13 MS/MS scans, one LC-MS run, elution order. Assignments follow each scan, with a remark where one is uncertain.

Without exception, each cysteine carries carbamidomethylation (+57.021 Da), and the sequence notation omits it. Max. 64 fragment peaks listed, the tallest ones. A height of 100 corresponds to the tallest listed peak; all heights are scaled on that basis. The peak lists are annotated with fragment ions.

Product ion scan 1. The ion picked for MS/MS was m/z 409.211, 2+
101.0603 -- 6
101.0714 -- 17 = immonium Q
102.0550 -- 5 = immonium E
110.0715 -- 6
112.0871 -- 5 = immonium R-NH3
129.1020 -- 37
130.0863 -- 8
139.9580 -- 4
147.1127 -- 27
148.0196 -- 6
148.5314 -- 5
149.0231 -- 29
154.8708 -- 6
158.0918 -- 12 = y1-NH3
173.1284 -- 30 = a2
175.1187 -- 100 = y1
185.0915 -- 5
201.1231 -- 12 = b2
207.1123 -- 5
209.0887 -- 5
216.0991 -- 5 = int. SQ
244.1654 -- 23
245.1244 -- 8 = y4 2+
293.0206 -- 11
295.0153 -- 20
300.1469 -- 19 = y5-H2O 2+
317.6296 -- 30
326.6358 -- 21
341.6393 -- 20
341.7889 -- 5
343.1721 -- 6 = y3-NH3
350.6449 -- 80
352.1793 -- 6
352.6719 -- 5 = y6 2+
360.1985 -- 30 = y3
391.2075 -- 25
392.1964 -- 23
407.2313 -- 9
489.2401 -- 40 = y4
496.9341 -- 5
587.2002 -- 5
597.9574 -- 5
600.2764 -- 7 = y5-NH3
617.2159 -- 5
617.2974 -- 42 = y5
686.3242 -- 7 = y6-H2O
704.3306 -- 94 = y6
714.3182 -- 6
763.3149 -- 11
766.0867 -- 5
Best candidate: ISQEGQR 98%
Calculated mass: 816.4090 Da | Intensity explained: 49% | Backbone bonds with an ion: 5 of 6 | Source protein: Trifunctional enzyme subunit alpha, mitochondrial (Hadha, Q8BMS1) | Precursor neutral mass: 816.407 Da

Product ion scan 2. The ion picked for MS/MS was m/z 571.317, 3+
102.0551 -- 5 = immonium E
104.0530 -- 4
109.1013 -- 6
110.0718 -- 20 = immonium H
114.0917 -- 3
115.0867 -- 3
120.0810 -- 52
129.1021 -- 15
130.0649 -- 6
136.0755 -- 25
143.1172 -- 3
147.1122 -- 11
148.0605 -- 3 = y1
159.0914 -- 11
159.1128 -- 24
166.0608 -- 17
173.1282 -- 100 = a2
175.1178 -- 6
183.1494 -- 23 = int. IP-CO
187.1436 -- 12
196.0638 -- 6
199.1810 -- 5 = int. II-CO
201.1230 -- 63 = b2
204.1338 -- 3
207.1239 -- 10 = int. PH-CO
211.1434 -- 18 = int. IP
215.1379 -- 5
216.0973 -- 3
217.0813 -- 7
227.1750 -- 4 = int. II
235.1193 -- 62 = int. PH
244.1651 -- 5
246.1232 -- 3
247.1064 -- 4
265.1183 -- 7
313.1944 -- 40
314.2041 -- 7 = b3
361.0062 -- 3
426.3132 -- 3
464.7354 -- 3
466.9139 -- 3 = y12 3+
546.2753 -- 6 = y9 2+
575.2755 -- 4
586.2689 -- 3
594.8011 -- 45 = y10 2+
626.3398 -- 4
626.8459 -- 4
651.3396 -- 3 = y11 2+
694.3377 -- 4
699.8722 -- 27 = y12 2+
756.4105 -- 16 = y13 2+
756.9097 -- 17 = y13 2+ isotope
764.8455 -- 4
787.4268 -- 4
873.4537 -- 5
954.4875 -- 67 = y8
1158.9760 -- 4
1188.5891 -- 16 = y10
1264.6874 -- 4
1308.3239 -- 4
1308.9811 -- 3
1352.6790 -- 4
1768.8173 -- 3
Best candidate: SIIPLPHPVRPEDIE 99%
Calculated mass: 1710.9305 Da | Intensity explained: 60% | Backbone bonds with an ion: 7 of 14 | Source protein: N-alpha-acetyltransferase 20 (Naa20, P61600) | Precursor neutral mass: 1710.929 Da

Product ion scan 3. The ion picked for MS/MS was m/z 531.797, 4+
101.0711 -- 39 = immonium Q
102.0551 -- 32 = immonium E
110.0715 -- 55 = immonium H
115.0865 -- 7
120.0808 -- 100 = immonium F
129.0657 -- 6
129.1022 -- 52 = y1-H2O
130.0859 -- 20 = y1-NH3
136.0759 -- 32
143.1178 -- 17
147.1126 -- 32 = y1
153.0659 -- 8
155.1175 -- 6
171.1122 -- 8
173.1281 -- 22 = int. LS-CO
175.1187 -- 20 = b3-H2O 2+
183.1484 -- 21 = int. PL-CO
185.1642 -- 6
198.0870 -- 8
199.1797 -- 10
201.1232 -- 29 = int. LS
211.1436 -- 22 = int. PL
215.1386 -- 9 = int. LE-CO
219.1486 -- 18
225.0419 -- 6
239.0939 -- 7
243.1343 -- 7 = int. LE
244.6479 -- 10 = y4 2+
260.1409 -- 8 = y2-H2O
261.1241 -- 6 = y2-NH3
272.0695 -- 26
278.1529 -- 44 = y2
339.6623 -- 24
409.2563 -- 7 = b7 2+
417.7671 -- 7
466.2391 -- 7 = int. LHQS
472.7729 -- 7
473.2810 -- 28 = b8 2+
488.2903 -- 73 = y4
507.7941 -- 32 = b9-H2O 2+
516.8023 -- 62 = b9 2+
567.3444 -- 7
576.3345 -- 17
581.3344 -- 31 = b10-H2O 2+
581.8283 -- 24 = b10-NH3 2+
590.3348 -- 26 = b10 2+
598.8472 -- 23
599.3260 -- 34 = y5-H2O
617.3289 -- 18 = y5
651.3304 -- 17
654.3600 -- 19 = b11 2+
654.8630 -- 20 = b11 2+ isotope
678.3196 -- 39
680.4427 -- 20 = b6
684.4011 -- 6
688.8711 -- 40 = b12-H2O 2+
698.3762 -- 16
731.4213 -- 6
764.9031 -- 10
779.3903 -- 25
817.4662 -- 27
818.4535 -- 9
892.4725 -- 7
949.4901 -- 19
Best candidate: RPLSLLHQSFQSLEPIMK 99%
Calculated mass: 2123.1561 Da | Intensity explained: 69% | Backbone bonds with an ion: 10 of 17 | Source protein: Midasin (Mdn1, A2ANY6) | Precursor neutral mass: 2123.159 Da

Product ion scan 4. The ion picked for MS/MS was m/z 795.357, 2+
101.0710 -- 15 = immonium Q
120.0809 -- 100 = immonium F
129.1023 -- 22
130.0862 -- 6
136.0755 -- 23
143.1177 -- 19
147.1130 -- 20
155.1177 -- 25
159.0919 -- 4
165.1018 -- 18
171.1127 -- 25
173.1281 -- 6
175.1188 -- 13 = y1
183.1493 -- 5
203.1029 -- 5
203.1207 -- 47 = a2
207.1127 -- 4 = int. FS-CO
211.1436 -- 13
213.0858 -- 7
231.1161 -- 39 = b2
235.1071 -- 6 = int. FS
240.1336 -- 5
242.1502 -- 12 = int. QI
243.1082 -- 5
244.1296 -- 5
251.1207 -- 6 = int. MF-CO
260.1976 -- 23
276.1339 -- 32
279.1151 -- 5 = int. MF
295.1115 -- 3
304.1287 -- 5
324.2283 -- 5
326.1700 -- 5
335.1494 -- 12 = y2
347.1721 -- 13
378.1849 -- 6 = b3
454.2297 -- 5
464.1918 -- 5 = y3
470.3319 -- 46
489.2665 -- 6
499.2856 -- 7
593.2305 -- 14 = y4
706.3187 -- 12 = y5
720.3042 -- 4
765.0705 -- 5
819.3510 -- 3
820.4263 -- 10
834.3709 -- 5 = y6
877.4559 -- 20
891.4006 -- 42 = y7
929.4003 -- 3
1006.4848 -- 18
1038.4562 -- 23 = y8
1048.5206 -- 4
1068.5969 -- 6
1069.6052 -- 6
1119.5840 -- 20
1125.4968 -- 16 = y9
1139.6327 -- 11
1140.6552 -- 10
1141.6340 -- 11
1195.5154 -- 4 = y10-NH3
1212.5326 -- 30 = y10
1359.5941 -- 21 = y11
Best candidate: VMFSSFGQIEECR 99%
Calculated mass: 1588.7014 Da | Intensity explained: 47% | Backbone bonds with an ion: 11 of 12 | Source protein: CUGBP Elav-like family member 1 (Celf1, P28659) | Precursor neutral mass: 1588.699 Da

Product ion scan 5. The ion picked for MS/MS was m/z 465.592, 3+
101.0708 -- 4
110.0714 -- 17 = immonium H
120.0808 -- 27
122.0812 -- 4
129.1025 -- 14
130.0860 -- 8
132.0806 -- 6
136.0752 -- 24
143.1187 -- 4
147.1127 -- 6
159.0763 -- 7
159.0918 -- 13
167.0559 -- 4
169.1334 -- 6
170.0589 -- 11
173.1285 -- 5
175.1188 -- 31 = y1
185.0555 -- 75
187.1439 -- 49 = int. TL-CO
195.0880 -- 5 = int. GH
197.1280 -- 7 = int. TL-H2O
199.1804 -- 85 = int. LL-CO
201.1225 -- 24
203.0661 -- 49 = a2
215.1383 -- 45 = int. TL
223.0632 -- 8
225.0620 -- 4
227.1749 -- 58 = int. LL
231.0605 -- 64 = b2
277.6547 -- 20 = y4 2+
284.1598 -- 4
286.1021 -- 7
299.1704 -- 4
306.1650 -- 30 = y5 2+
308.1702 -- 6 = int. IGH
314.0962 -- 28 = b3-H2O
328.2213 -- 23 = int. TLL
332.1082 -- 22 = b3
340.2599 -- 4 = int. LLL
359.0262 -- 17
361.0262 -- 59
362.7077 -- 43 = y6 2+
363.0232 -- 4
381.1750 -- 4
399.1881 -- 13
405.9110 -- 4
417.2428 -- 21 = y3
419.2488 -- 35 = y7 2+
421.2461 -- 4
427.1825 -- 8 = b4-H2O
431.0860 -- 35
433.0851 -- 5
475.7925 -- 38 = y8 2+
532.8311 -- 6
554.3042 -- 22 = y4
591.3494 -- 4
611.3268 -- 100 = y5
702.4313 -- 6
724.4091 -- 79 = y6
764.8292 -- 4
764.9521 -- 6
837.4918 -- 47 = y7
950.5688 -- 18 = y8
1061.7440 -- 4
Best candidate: DDTLLLIGHLER 99%
Calculated mass: 1393.7565 Da | Intensity explained: 68% | Backbone bonds with an ion: 9 of 11 | Source protein: MKIAA0225 protein (Nup205, Q6ZQG1) | Precursor neutral mass: 1393.754 Da

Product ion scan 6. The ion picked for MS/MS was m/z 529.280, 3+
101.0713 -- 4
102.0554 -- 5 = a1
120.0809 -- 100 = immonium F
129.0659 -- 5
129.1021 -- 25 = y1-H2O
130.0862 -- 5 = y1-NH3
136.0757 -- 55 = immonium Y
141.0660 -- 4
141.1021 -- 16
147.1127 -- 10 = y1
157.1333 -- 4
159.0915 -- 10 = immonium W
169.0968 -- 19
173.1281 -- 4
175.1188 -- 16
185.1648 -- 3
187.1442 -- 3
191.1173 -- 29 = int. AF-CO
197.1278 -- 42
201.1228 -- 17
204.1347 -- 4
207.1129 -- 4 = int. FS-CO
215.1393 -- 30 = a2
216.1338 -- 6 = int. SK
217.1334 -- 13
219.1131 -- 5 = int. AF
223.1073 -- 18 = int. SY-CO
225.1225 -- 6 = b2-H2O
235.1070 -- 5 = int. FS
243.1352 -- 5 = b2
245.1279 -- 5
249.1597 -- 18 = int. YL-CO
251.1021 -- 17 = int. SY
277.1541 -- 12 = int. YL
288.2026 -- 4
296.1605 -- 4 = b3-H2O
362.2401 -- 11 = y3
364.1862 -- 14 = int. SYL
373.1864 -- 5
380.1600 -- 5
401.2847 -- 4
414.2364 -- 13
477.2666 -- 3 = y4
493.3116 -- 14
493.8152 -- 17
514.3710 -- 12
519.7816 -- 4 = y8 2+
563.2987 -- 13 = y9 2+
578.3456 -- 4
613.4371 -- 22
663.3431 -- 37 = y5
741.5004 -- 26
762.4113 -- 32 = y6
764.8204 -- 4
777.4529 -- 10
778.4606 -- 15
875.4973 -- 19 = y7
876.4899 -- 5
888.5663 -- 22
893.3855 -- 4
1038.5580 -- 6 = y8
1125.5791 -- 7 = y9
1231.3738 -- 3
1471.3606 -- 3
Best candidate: ELAFSYLVWDSKK 99%
Calculated mass: 1584.8188 Da | Intensity explained: 59% | Backbone bonds with an ion: 9 of 12 | Source protein: LINE-1 type transposase domain-containing protein 1 (L1td1, Q587J6) | Precursor neutral mass: 1584.818 Da
Likely interfering peptide: APFQVILLR (2+, m/z 528.83): 169.0968 = b2, 175.1188 = y1, 288.2026 = y2, 401.2847 = y3, 514.3710 = y4, 613.4371 = y5, 741.5004 = y6, 888.5663 = y7

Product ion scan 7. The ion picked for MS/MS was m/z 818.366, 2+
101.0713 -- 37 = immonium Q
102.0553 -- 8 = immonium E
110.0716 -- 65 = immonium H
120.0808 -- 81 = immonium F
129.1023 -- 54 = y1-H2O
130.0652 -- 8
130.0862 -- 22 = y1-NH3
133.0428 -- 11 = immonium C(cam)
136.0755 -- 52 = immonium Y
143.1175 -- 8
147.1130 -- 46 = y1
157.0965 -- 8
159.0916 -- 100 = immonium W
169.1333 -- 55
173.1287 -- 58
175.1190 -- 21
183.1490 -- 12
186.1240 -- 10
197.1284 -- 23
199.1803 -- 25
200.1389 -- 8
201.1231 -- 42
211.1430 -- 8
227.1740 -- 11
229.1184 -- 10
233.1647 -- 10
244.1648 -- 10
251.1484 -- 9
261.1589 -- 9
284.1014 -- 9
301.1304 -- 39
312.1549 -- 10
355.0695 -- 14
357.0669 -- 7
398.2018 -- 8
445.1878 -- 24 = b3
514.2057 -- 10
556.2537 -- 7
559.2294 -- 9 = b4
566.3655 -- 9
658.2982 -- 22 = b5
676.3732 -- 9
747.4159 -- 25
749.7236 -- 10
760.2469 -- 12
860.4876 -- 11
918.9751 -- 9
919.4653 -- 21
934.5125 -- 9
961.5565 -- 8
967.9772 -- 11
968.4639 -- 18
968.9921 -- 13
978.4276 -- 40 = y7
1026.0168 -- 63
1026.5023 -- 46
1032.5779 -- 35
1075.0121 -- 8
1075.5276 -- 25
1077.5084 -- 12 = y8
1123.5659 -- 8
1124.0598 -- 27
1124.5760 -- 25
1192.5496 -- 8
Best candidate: (-17.03)-QFWNVCYEHLEK 90%
Calculated mass: 1634.7188 Da | Intensity explained: 41% | Backbone bonds with an ion: 4 of 11 | Source protein: Small subunit processome component 20 homolog (Utp20, Q5XG71) | Precursor neutral mass: 1634.717 Da

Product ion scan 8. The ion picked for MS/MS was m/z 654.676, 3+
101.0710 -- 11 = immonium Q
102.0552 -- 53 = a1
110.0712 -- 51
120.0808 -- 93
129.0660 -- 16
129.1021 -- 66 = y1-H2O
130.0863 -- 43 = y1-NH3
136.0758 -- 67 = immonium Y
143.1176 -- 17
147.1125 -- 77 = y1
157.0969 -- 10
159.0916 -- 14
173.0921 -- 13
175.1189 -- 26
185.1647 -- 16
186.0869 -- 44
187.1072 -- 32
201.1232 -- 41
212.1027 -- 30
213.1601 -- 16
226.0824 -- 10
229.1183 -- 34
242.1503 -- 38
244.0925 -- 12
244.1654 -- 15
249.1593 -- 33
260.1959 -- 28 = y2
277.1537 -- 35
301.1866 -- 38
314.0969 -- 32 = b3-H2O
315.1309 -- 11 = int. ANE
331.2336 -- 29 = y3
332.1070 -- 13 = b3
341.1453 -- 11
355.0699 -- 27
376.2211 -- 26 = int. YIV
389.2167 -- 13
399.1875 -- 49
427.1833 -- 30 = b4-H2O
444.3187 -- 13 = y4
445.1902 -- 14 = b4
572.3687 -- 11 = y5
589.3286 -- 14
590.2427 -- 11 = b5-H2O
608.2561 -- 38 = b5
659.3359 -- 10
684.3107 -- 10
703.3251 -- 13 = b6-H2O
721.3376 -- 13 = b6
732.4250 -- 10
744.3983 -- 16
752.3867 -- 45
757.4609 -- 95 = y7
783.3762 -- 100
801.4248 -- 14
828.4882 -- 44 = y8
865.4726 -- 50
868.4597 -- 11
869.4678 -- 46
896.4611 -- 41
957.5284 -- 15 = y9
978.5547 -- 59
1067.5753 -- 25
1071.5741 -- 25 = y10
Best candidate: ESDIYIVANEAGQQLALK 99%
Calculated mass: 1961.0106 Da | Intensity explained: 40% | Backbone bonds with an ion: 13 of 17 | Source protein: Serine/threonine-protein kinase RIO2 (Riok2, Q9CQS5) | Precursor neutral mass: 1961.006 Da

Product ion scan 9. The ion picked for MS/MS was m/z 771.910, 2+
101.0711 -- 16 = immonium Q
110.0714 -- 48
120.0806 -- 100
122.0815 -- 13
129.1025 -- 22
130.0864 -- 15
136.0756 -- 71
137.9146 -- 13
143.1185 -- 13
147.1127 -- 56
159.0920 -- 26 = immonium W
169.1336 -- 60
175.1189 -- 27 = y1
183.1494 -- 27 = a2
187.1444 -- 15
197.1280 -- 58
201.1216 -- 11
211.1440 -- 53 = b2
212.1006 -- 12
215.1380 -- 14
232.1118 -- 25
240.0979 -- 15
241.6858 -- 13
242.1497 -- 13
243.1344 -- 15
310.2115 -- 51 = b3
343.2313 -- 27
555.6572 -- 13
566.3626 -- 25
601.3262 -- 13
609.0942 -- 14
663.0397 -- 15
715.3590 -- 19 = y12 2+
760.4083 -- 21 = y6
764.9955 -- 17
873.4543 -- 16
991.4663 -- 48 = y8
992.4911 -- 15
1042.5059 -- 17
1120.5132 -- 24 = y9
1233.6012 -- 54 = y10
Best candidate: IPVLECAASWLQR 99%
Calculated mass: 1541.8024 Da | Intensity explained: 32% | Backbone bonds with an ion: 7 of 12 | Source protein: Integrator complex subunit 15 (Ints15, Q8BGA7) | Precursor neutral mass: 1541.805 Da

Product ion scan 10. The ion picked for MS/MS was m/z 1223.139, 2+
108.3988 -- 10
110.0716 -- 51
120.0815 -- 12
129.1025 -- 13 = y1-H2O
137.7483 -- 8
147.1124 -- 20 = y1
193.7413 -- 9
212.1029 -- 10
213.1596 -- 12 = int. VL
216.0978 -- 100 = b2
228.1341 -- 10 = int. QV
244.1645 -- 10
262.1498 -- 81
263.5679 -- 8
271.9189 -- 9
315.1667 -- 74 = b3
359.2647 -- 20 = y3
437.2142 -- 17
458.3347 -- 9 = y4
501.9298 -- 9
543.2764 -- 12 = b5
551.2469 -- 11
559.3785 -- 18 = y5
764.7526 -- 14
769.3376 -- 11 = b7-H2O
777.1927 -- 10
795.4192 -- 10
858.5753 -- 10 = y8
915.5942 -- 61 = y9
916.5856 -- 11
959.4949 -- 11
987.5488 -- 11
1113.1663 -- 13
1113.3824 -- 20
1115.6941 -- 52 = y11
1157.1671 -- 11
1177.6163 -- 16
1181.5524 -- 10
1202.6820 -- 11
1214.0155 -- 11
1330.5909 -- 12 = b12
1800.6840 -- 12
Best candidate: SQVLDDEDSNNITVGSLVTVLVK 90%
Calculated mass: 2444.2646 Da | Intensity explained: 51% | Backbone bonds with an ion: 10 of 22 | Source protein: Translocation protein SEC63 homolog (Sec63, Q8VHE0) | Precursor neutral mass: 2444.263 Da

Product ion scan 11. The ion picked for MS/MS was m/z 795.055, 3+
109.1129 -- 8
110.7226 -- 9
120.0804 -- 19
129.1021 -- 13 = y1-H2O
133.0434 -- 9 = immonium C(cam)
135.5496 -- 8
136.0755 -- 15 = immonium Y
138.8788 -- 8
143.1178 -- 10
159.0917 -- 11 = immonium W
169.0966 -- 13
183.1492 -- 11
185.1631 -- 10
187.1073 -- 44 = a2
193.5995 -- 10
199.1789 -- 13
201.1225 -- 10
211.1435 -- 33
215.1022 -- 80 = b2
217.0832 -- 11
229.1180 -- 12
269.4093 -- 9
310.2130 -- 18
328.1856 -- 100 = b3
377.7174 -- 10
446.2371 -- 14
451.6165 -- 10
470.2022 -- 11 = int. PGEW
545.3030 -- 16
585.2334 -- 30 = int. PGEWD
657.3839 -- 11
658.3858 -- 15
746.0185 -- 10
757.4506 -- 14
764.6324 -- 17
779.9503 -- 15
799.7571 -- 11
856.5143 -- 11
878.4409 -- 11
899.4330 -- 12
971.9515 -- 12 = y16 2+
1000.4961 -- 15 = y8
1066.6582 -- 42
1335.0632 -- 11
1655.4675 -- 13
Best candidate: DVLLPGEWDVCVTSYEM(+15.99)LIK 60%; or something unlisted 40%
Precursor neutral mass: 2382.143 Da

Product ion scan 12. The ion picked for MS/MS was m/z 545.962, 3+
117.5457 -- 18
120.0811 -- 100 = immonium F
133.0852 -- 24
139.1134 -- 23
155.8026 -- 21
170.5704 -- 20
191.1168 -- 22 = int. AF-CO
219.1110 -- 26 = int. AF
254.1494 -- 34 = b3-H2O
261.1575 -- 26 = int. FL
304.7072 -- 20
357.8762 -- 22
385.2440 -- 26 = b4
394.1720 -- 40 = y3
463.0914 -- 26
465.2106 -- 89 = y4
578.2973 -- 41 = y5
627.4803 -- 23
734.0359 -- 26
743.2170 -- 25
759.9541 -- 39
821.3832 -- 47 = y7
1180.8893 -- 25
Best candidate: ASILAFLVNELACSK 90%
Calculated mass: 1634.8702 Da | Intensity explained: 59% | Backbone bonds with an ion: 5 of 14 | Source protein: Bromodomain adjacent to zinc finger domain protein 2B (Baz2b, A2AUY4) | Precursor neutral mass: 1634.864 Da

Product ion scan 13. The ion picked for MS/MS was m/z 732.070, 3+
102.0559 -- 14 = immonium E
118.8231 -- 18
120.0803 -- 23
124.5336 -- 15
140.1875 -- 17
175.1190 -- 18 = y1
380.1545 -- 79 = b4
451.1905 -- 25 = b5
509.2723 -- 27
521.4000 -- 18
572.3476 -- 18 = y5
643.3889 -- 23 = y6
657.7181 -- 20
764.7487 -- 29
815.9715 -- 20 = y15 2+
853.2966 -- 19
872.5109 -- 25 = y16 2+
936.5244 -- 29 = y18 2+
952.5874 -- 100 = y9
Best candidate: (-17.03)-QNPGALLEALHDPVLALQGVR 90%
Calculated mass: 2193.1906 Da | Intensity explained: 65% | Backbone bonds with an ion: 8 of 20 | Source protein: IQ motif containing GTPase activating protein 3 (Iqgap3, F8VQ29) | Precursor neutral mass: 2193.188 Da

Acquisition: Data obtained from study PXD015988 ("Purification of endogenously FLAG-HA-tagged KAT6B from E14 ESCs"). Origin (species): Mus musculus. Endogenous KAT6B was tagged at its N-terminus with FLAG-HA by CRISPR editing in mouse E14 embryonic stem cells, and KAT6B with its associated proteins was purified from nuclear extract by anti-FLAG affinity purification to identify interaction partners. Three replicate purifications were analysed. Recorded for this sample: strain: E14 embryonic stem cells; material: nuclear extract; genotype: endogenous N-terminal FLAG-HA-tagged Kat6b; treatment: FLAG affinity purification, bait KAT6B; extract: anti-FLAG pull-down eluate, in-gel trypsin digest. Digestion was done with trypsin. The measurements used Orbitrap Fusion Lumos as the mass spectrometer and HCD for fragmentation.